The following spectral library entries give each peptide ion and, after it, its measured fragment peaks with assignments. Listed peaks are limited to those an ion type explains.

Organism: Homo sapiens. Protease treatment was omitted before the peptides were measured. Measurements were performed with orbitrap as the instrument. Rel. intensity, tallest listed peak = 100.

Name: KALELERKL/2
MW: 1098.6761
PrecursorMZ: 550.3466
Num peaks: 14
84.045 12 Imm-E-H2O
84.081 100 Imm-K-NH3
86.097 72 Imm-L/I
102.055 10 Imm-E
132.102 15 y1
200.140 12 b2
450.780 16 y7^2
541.340 11 parent-H2O^2
545.344 11 y4
658.424 30 y5
787.469 38 y6
900.552 76 y7
968.588 31 b8
971.591 63 y8
Match confidence: 99%